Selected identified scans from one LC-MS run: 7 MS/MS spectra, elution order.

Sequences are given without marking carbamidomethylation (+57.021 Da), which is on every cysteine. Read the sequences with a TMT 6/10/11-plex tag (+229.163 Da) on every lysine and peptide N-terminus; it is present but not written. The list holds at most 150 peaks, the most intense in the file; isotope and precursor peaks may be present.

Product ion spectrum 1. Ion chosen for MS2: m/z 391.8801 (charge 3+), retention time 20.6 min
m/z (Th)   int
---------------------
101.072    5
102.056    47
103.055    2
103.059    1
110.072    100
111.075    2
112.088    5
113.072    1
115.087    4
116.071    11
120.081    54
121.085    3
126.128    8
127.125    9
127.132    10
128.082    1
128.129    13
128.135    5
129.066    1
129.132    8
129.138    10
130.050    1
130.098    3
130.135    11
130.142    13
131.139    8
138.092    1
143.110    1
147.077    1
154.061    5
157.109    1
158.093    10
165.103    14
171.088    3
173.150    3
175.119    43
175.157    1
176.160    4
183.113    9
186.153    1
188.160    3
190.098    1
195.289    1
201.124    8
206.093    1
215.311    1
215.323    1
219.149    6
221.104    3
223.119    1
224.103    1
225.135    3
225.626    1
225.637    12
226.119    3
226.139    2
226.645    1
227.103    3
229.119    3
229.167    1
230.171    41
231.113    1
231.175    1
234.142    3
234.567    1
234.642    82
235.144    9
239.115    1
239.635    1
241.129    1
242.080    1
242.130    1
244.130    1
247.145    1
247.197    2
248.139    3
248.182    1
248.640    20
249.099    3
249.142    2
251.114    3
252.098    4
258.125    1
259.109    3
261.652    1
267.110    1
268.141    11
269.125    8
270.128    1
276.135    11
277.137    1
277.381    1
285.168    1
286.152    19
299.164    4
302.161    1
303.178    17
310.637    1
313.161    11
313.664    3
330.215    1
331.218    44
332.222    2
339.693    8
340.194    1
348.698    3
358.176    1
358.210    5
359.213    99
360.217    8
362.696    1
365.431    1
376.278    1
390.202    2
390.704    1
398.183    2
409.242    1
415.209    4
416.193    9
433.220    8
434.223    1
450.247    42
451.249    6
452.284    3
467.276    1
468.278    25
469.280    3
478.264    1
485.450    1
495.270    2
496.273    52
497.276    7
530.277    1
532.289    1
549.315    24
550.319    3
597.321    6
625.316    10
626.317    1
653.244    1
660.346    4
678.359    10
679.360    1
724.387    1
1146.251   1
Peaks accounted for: 175.119 [y1 +R], 303.178 [y2 +Q], 450.247 [y3 +F], 225.626 [y3^2], 549.315 [y4 +V], 678.359 [y5 +E], 359.213 [b1 +E], 496.273 [b2 +H], 248.640 [b2^2], 625.316 [b3 +E], 313.161 [b3^2], 724.387 [b4 +V], 362.696 [b4^2], 157.109 [y1-18], 158.093 [y1-17], 285.168 [y2-18], 286.152 [y2-17], 433.220 [y3-17], 532.289 [y4-17], 660.346 [y5-18], 478.264 [b2-18], 239.635 [b2-18^2], 331.218 [a1], 468.278 [a2], 597.321 [a3], 201.124 [EV-28 internal], 219.149 [VF-28 internal], 229.119 [EV internal], 239.115 [HE-28 internal], 247.145 [VF internal], 248.139 [FQ-28 internal], 249.099 [HE-18 internal], 267.110 [HE internal], 276.135 [FQ internal], 101.072 [imm Q], 102.056 [imm E], 110.072 [imm H], 112.088 [imm R-17], 120.081 [imm F], 230.171 [tag ion], 126.128 [reporter ion], 127.125 [reporter ion], 127.132 [reporter ion], 128.129 [reporter ion], 128.135 [reporter ion], 129.132 [reporter ion], 129.138 [reporter ion], 130.135 [reporter ion], 130.142 [reporter ion], 131.139 [reporter ion], 103.059 [imm E M+1], 111.075 [imm H M+1], 121.085 [imm F M+1], 231.175 [tag ion M+1], 249.142 [b2^2 M+1], 277.137 [FQ internal M+1], 313.664 [b3^2 M+1], 332.222 [a1 M+1], 360.217 [b1 M+1], 434.223 [y3-17 M+1], 451.249 [y3 M+1], 469.280 [a2 M+1], 497.276 [b2 M+1], 550.319 [y4 M+1], 626.317 [b3 M+1], 679.360 [y5 M+1]
Matches:
1) EHEVFQR: 99%
Theoretical neutral mass: 1172.6141 Da
Backbone bonds with an ion: 6 of 6
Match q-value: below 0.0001
Protein match: DnaJ homolog subfamily A member 2 (Dnaja2, Q9QYJ0)
Order taken from the database: none

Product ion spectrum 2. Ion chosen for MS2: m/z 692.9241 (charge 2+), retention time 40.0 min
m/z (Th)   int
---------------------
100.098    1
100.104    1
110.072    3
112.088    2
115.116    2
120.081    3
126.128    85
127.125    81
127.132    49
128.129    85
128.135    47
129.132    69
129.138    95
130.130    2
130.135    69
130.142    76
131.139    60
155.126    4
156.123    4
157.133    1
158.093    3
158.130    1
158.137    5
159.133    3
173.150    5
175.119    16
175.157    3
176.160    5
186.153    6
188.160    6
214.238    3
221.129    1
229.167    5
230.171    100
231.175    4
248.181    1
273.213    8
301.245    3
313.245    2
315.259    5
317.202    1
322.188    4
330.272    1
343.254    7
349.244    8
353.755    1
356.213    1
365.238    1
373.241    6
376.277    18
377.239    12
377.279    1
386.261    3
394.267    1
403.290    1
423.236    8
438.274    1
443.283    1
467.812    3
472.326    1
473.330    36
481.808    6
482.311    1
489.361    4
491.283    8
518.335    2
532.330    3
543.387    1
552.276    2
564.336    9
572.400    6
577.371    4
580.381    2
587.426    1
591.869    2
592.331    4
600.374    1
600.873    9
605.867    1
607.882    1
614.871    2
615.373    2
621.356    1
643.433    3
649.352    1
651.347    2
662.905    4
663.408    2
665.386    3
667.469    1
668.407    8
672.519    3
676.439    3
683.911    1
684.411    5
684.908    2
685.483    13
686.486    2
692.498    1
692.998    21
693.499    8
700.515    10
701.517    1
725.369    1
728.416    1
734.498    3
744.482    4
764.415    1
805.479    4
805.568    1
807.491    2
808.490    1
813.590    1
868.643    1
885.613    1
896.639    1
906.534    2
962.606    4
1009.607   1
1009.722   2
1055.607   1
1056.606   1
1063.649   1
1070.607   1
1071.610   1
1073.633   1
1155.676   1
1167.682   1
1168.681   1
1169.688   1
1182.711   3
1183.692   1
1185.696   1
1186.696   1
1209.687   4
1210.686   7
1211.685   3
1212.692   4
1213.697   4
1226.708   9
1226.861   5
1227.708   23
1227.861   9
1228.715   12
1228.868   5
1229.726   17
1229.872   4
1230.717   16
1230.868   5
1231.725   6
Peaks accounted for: 175.119 [y1 +R], 322.188 [y2 +F], 423.236 [y3 +T], 552.276 [y4 +E], 651.347 [y5 +V], 377.239 [b1 +F], 734.498 [b2 +K], 962.606 [b4 +VE], 481.808 [b4^2], 1063.649 [b5 +T], 532.330 [b5^2], 605.867 [b6^2 +F], 158.093 [y1-17], 349.244 [a1], 805.568 [a3], 683.911 [prec-18^2], 684.411 [prec-17^2], 112.088 [imm R-17], 120.081 [imm F], 230.171 [tag ion], 126.128 [reporter ion], 127.125 [reporter ion], 127.132 [reporter ion], 128.129 [reporter ion], 128.135 [reporter ion], 129.132 [reporter ion], 129.138 [reporter ion], 130.130 [reporter ion], 130.135 [reporter ion], 130.142 [reporter ion], 131.139 [reporter ion], 231.175 [tag ion M+1], 482.311 [b4^2 M+1], 684.908 [prec-17^2 M+1]
Matches:
1) FKVETFR: 90%
Theoretical neutral mass: 1383.8280 Da
Backbone bonds with an ion: 6 of 6
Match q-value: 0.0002
Protein match: Phosphatidylethanolamine-binding protein 1 (Pebp1, P70296)
Order taken from the database: none

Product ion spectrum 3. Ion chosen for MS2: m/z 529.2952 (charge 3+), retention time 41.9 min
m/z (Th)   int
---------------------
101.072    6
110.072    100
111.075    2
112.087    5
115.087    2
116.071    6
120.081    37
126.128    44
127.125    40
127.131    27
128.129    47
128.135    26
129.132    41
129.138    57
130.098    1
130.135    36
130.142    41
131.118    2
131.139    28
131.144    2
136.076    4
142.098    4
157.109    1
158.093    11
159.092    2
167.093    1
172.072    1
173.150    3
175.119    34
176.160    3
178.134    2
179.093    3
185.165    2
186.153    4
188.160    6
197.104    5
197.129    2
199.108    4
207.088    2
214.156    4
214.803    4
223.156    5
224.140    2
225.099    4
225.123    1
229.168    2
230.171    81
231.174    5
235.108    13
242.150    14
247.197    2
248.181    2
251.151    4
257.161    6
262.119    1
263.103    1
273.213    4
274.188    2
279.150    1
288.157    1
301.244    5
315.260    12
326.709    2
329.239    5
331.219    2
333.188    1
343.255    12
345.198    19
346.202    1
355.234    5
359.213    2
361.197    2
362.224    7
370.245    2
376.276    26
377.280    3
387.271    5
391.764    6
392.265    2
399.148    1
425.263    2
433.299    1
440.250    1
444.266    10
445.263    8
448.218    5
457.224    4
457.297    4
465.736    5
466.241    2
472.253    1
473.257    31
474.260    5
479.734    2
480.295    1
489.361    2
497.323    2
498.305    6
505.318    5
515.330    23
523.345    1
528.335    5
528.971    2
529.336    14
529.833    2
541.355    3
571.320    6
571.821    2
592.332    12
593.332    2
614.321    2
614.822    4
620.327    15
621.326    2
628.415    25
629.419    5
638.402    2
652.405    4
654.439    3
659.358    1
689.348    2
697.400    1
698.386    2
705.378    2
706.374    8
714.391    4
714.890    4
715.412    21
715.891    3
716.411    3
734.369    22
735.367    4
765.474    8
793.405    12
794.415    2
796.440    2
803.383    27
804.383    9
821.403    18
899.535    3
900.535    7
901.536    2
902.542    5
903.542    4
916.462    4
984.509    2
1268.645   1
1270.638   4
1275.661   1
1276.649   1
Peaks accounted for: 175.119 [y1 +R], 274.188 [y2 +V], 387.271 [y3 +L], 515.330 [y4 +Q], 628.415 [y5 +I], 765.474 [y6 +H], 345.198 [b1 +D], 473.257 [b2 +Q], 620.327 [b3 +F], 734.369 [b4 +N], 821.403 [b5 +S], 479.734 [b6^2 +H], 157.109 [y1-18], 158.093 [y1-17], 257.161 [y2-17], 370.245 [y3-17], 497.323 [y4-18], 498.305 [y4-17], 803.383 [b5-18], 445.263 [a2], 592.332 [a3], 706.374 [a4], 793.405 [a5], 197.104 [SH-28 internal], 207.088 [SH-18 internal], 214.156 [IQ-28 internal], 223.156 [HI-28 internal], 225.099 [SH internal], 242.150 [IQ internal], 251.151 [HI internal], 262.119 [FN internal], 355.234 [IQL internal], 466.241 [SHIQ internal], 101.072 [imm Q], 110.072 [imm H], 112.087 [imm R-17], 120.081 [imm F], 230.171 [tag ion], 126.128 [reporter ion], 127.125 [reporter ion], 127.131 [reporter ion], 128.129 [reporter ion], 128.135 [reporter ion], 129.132 [reporter ion], 129.138 [reporter ion], 130.135 [reporter ion], 130.142 [reporter ion], 131.139 [reporter ion], 131.144 [reporter ion], 111.075 [imm H M+1], 231.174 [tag ion M+1], 346.202 [b1 M+1], 474.260 [b2 M+1], 593.332 [a3 M+1], 621.326 [b3 M+1], 629.419 [y5 M+1], 735.367 [b4 M+1], 794.415 [a5 M+1], 804.383 [b5-18 M+1]
Matches:
1) DQFNSHIQLVR: 99%
Theoretical neutral mass: 1584.8575 Da
Backbone bonds with an ion: 10 of 10
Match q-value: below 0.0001
Protein match: RING finger protein 214 (Rnf214, Q8BFU3)
Order taken from the database: none

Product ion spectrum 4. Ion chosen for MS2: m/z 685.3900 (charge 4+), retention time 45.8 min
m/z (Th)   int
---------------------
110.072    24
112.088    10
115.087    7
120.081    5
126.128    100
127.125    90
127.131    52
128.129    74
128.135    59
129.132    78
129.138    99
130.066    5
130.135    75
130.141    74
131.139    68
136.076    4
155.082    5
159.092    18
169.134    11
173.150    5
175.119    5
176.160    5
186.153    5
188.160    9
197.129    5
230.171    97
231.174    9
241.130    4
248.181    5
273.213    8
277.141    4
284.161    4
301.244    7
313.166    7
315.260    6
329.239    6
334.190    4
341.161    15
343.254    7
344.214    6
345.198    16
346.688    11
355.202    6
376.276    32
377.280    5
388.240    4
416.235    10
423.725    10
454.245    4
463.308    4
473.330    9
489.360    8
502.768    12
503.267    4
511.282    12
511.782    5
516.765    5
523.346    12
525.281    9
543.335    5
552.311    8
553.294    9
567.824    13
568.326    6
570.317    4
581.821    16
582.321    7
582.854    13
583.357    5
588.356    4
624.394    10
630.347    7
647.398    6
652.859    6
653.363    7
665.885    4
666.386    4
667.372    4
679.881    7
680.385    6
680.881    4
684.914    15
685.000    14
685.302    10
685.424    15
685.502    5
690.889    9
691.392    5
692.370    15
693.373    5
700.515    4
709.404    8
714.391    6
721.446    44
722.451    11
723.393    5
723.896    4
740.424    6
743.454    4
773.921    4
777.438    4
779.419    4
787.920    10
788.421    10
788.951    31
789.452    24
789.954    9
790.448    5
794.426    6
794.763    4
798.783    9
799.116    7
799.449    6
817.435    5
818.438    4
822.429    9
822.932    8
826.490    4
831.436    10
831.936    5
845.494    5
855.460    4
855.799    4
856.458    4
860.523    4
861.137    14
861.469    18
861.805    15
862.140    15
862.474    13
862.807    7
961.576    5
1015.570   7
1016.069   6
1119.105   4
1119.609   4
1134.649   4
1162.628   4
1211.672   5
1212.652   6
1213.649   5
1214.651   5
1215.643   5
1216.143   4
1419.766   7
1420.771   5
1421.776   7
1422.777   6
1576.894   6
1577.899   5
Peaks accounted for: 376.276 [y1 +K], 523.346 [y2 +F], 624.394 [y3 +T], 721.446 [y4 +P], 582.854 [y8^2], 690.889 [y10^2 +SE], 740.424 [y11^2 +V], 1576.894 [y12 +P], 788.951 [y12^2], 845.494 [y13^2 +L], 1015.570 [y16^2 +PGW], 798.783 [y19^3 +AHR], 345.198 [b1 +D], 416.235 [b2 +A], 553.294 [b3 +H], 355.202 [b4^2 +R], 525.281 [b7^2 +PGW], 1162.628 [b8 +L], 581.821 [b8^2], 630.347 [b9^2 +P], 679.881 [b10^2 +V], 723.393 [b11^2 +S], 787.920 [b12^2 +E], 831.436 [b13^2 +S], 860.523 [y5-17], 961.576 [y6-17], 692.370 [b4-17], 346.688 [b4-17^2], 423.725 [b6-17^2], 516.765 [b7-17^2], 714.391 [b11-18^2], 822.429 [b13-18^2], 388.240 [a2], 155.082 [PG internal], 169.134 [PV-28 internal], 197.129 [PV internal], 284.161 [PVS internal], 341.161 [PGW internal], 454.245 [PGWL internal], 110.072 [imm H], 112.088 [imm R-17], 120.081 [imm F], 159.092 [imm W], 230.171 [tag ion], 126.128 [reporter ion], 127.125 [reporter ion], 127.131 [reporter ion], 128.129 [reporter ion], 128.135 [reporter ion], 129.132 [reporter ion], 129.138 [reporter ion], 130.135 [reporter ion], 130.141 [reporter ion], 131.139 [reporter ion], 231.174 [tag ion M+1], 377.280 [y1 M+1], 582.321 [b8^2 M+1], 583.357 [y8^2 M+1], 680.385 [b10^2 M+1], 680.881 [b10^2 M+2], 691.392 [y10^2 M+1], 693.373 [b4-17 M+1], 722.451 [y4 M+1], 723.896 [b11^2 M+1], 788.421 [b12^2 M+1], 789.452 [y12^2 M+1], 789.954 [y12^2 M+2], 799.116 [y19^3 M+1], 799.449 [y19^3 M+2], 822.932 [b13-18^2 M+1], 831.936 [b13^2 M+1], 1016.069 [y16^2 M+1], 1577.899 [y12 M+1]
Matches:
1) DAHRPGWLPVSESVTRPTFK: 99%
Theoretical neutral mass: 2737.5070 Da
Backbone bonds with an ion: 15 of 19
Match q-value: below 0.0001
Protein match: Titin (Ttn, A2ASS6)
Order taken from the database: P5-W7, V14-R16

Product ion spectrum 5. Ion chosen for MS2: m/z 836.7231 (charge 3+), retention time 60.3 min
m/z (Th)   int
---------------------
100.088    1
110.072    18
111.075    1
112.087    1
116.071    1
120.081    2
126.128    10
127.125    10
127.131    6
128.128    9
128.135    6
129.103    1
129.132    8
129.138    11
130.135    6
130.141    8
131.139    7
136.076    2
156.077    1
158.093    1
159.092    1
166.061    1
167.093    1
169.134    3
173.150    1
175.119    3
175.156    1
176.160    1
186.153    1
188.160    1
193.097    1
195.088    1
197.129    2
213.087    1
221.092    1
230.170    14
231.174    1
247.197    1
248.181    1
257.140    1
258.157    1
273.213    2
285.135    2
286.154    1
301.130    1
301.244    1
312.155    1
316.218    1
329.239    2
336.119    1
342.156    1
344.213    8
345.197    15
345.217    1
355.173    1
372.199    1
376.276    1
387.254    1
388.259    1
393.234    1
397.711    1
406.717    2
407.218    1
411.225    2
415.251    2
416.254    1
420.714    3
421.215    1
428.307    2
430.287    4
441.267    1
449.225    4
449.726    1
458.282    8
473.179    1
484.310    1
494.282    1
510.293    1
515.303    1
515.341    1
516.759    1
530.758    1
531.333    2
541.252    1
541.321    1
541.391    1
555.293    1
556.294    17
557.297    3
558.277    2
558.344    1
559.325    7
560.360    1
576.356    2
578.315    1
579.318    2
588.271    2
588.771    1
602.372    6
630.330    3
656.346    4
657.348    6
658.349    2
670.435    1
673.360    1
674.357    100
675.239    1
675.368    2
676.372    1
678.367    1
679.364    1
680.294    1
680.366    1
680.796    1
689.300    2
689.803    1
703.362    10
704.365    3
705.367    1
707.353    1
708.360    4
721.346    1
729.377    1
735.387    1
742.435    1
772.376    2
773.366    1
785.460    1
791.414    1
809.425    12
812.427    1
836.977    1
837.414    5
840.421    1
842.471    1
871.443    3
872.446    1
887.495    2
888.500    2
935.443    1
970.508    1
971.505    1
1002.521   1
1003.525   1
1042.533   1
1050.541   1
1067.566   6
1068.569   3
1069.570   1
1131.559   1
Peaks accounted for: 175.119 [y1 +R], 721.346 [y5], 935.443 [y7 +VD], 1131.559 [y9 +PV], 344.213 [b1 +N], 441.267 [b2 +P], 556.294 [b3 +D], 703.362 [b4 +F], 840.421 [b5 +H], 420.714 [b5^2], 449.225 [b6^2 +G], 530.758 [b7^2 +Y], 588.271 [b8^2 +D], 689.300 [b10^2 +SD], 158.093 [y1-17], 258.157 [y2-64], 372.199 [y3-64], 558.277 [y4-64], 657.348 [y5-64], 772.376 [y6-64], 871.443 [y7-64], 970.508 [y8-64], 1067.566 [y9-64], 680.294 [b10-18^2], 316.218 [a1], 675.368 [a4], 812.427 [a5], 312.155 [DPV internal], 336.119 [GYD internal], 342.156 [FHG internal], 411.225 [DPVV internal], 473.179 [HGYD internal], 510.293 [PVVDV internal], 110.072 [imm H], 112.087 [imm R-17], 120.081 [imm F], 136.076 [imm Y], 159.092 [imm W], 230.170 [tag ion], 126.128 [reporter ion], 127.125 [reporter ion], 127.131 [reporter ion], 128.128 [reporter ion], 128.135 [reporter ion], 129.132 [reporter ion], 129.138 [reporter ion], 130.135 [reporter ion], 130.141 [reporter ion], 131.139 [reporter ion], 111.075 [imm H M+1], 231.174 [tag ion M+1], 345.217 [b1 M+1], 421.215 [b5^2 M+1], 449.726 [b6^2 M+1], 557.297 [b3 M+1], 588.771 [b8^2 M+1], 658.349 [y5-64 M+1], 676.372 [a4 M+1], 680.796 [b10-18^2 M+1], 689.803 [b10^2 M+1], 704.365 [b4 M+1], 705.367 [b4 M+2], 872.446 [y7-64 M+1], 1068.569 [y9-64 M+1], 1069.570 [y9-64 M+2]
Matches:
1) NPDFHGYDSDPVVDVWNM(ox)R: 90%
Theoretical neutral mass: 2507.1379 Da
Backbone bonds with an ion: 12 of 18
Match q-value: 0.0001
Protein match: NADH dehydrogenase [ubiquinone] 1 beta subcomplex subunit 11, mitochondrial (Ndufb11, O09111)
Order taken from the database: S9-D10, P11-V12, V13-D14, V15-M18

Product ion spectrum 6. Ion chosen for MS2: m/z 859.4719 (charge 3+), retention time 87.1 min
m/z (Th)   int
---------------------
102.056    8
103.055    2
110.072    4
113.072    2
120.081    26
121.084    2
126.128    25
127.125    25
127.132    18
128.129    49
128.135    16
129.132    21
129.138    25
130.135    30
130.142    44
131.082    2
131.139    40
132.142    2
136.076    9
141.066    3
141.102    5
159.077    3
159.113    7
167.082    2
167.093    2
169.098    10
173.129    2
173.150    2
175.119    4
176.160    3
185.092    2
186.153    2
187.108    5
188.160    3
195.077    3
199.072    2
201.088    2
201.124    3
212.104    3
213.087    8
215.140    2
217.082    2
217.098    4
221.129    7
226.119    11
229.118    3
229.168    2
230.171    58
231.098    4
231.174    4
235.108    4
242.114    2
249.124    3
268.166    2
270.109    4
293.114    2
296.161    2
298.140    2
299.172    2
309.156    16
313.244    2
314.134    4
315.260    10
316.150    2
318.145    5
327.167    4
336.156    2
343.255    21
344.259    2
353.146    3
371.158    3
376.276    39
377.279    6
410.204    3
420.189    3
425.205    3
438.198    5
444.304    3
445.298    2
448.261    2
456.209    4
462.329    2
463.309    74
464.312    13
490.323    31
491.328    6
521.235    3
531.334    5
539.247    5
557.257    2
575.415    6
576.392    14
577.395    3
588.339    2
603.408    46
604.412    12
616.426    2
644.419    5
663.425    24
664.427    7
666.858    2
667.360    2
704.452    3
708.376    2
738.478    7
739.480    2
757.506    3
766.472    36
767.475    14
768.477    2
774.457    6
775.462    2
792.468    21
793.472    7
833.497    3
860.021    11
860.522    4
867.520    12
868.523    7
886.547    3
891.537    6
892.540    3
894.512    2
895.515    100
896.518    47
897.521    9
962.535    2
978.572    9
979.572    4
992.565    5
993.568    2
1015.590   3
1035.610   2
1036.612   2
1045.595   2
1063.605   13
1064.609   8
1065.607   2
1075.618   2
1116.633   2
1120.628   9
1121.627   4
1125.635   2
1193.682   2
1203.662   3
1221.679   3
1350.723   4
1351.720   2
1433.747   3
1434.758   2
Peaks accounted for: 376.276 [y1 +K], 463.309 [y2 +S], 576.392 [y3 +I], 663.425 [y4 +S], 792.468 [y5 +E], 891.537 [y6 +V], 978.572 [y7 +S], 1125.635 [y8 +F], 343.255 [b1 +L], 490.323 [b2 +F], 603.408 [b3 +L], 766.472 [b4 +Y], 895.515 [b5 +E], 992.565 [b6 +P], 1063.605 [b7 +A], 1120.628 [b8 +G], 1221.679 [b9 +T], 1350.723 [b10 +E], 445.298 [y2-18], 774.457 [y5-18], 1045.595 [b7-18], 1203.662 [b9-18], 1433.747 [b11-18], 315.260 [a1], 462.329 [a2], 575.415 [a3], 738.478 [a4], 867.520 [a5], 1035.610 [a7], 1193.682 [a9], 131.082 [GT-28 internal], 141.066 [GT-18 internal], 141.102 [PA-28 internal], 159.077 [GT internal], 159.113 [SV-28 internal], 169.098 [PA internal], 173.129 [SI-28 internal], 187.108 [SV internal], 199.072 [ES-18 internal], 201.124 [SI internal], 213.087 [TE-18 internal], 217.082 [ES internal], 217.098 [FS-18 internal], 221.129 [TF-28 internal], 226.119 [PAG internal], 229.118 [VE internal], 231.098 [TE internal], 235.108 [FS internal], 249.124 [TF internal], 293.114 [YE internal], 298.140 [EPA internal], 316.150 [SVE internal], 318.145 [TFS-18 internal], 327.167 [PAGT internal], 336.156 [TFS internal], 456.209 [PAGTE internal], 557.257 [PAGTET internal], 102.056 [imm E], 120.081 [imm F], 136.076 [imm Y], 230.171 [tag ion], 126.128 [reporter ion], 127.125 [reporter ion], 127.132 [reporter ion], 128.129 [reporter ion], 128.135 [reporter ion], 129.132 [reporter ion], 129.138 [reporter ion], 130.135 [reporter ion], 130.142 [reporter ion], 131.139 [reporter ion], 121.084 [imm F M+1], 132.142 [reporter ion M+1], 231.174 [tag ion M+1], 344.259 [b1 M+1], 377.279 [y1 M+1], 464.312 [y2 M+1], 491.328 [b2 M+1], 577.395 [y3 M+1], 604.412 [b3 M+1], 664.427 [y4 M+1], 739.480 [a4 M+1], 767.475 [b4 M+1], 768.477 [b4 M+2], 775.462 [y5-18 M+1], 793.472 [y5 M+1], 868.523 [a5 M+1], 892.540 [y6 M+1], 896.518 [b5 M+1], 897.521 [b5 M+2], 979.572 [y7 M+1], 993.568 [b6 M+1], 1036.612 [a7 M+1], 1064.609 [b7 M+1], 1065.607 [b7 M+2], 1121.627 [b8 M+1], 1351.720 [b10 M+1], 1434.758 [b11-18 M+1]
Matches:
1) LFLYEPAGTETFSVESISK: 99%
Theoretical neutral mass: 2575.3827 Da
Backbone bonds with an ion: 18 of 18
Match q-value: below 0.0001
Protein match: N-acyl-aromatic-L-amino acid amidohydrolase (carboxylate-forming) (Acy3, Q91XE4)
Order taken from the database: none
Likely co-fragmented peptide: LTSLLEETLNK (2+), giving 444.304 [b2], 531.334 [b3], 644.419 [b4], 704.452 [y4], 757.506 [b5], 833.497 [y5], 886.547 [b6], 962.535 [y6], 1015.590 [b7], 1075.618 [y7], 1116.633 [b8]

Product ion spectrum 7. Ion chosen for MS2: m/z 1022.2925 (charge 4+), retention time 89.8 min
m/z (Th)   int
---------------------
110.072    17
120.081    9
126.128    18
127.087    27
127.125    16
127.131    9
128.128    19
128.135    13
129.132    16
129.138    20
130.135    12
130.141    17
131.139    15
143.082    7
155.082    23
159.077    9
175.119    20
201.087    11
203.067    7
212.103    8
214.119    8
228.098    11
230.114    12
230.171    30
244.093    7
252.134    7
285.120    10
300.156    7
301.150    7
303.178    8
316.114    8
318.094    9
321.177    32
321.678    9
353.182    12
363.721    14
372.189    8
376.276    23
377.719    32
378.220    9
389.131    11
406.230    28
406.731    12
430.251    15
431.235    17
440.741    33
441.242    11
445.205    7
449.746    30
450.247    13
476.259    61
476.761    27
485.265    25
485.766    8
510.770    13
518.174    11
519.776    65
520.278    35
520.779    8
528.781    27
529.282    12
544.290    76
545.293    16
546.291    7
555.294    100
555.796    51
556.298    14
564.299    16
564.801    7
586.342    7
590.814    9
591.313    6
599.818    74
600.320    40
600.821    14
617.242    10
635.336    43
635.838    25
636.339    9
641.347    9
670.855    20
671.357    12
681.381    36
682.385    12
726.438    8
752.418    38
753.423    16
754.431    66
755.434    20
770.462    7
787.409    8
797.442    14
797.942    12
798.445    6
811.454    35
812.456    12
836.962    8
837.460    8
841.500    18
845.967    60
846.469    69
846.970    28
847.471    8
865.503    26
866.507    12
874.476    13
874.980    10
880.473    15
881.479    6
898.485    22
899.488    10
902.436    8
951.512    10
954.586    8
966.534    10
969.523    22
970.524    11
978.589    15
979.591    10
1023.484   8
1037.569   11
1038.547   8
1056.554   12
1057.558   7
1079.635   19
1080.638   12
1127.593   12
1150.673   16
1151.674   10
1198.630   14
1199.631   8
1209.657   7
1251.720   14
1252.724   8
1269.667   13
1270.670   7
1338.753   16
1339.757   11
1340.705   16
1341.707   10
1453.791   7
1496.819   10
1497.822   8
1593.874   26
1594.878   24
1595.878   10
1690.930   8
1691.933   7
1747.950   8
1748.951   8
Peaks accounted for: 175.119 [y1 +R], 303.178 [y2 +Q], 431.235 [y3 +Q], 681.381 [y5 +HL], 752.418 [y6 +A], 865.503 [y7 +L], 978.589 [y8 +L], 1079.635 [y9 +T], 1150.673 [y10 +A], 1251.720 [y11 +T], 1338.753 [y12 +S], 1496.819 [y14 +GT], 1593.874 [y15 +P], 797.442 [y15^2], 1690.930 [y16 +P], 845.967 [y16^2], 1747.950 [y17 +G], 874.476 [y17^2], 430.251 [b2 +AE], 544.290 [b3 +N], 641.347 [b4 +P], 754.431 [b5 +L], 811.454 [b6 +G], 898.485 [b7 +S], 969.523 [b8 +A], 1056.554 [b9 +S], 1127.593 [b10 +A], 1198.630 [b11 +A], 1269.667 [b12 +A], 1340.705 [b13 +A], 1453.791 [b14 +L], 836.962 [y16-18^2], 880.473 [b7-18], 951.512 [b8-18], 1038.547 [b9-18], 726.438 [a5], 127.087 [GP-28 internal], 143.082 [AA internal], 155.082 [GP internal], 159.077 [SA internal], 201.087 [AE internal], 203.067 [DS internal], 212.103 [NP internal], 214.119 [AAA internal], 230.114 [ASA internal], 244.093 [EN internal], 252.134 [GPP internal], 300.156 [AEV internal], 301.150 [ASAA internal], 316.114 [DAE internal], 318.094 [DSD internal], 353.182 [PPGT internal], 389.131 [DSDA internal], 450.247 [AHLQ internal], 110.072 [imm H], 230.171 [tag ion], 126.128 [reporter ion], 127.125 [reporter ion], 127.131 [reporter ion], 128.128 [reporter ion], 128.135 [reporter ion], 129.132 [reporter ion], 129.138 [reporter ion], 130.135 [reporter ion], 130.141 [reporter ion], 131.139 [reporter ion], 545.293 [b3 M+1], 682.385 [y5 M+1], 753.423 [y6 M+1], 755.434 [b5 M+1], 797.942 [y15^2 M+1], 798.445 [y15^2 M+2], 812.456 [b6 M+1], 837.460 [y16-18^2 M+1], 846.469 [y16^2 M+1], 846.970 [y16^2 M+2], 847.471 [y16^2 M+3], 866.507 [y7 M+1], 874.980 [y17^2 M+1], 881.479 [b7-18 M+1], 899.488 [b7 M+1], 970.524 [b8 M+1], 979.591 [y8 M+1], 1057.558 [b9 M+1], 1080.638 [y9 M+1], 1151.674 [y10 M+1], 1199.631 [b11 M+1], 1252.724 [y11 M+1], 1270.670 [b12 M+1], 1339.757 [y12 M+1], 1341.707 [b13 M+1], 1497.822 [y14 M+1], 1594.878 [y15 M+1], 1595.878 [y15 M+2], 1691.933 [y16 M+1], 1748.951 [y17 M+1]
Matches:
1) AENPLGSASAAAALVVDSDAEVAGPPGTSTATLLAHLQQR: 99%
Theoretical neutral mass: 4085.1232 Da
Backbone bonds with an ion: 28 of 39
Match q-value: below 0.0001
Protein match: Obscurin (Obscn, A2AAJ9)
Order taken from the database: A1-E2, V15-A23, G27-T28, H36-L37

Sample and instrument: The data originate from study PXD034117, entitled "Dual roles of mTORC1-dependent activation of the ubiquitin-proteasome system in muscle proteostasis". The sample material stems from Mus musculus. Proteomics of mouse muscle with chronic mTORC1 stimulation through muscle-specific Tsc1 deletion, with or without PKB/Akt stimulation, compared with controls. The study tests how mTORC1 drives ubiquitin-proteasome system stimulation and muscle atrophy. Protease used: trypsin. The peptides were measured on Q Exactive HF.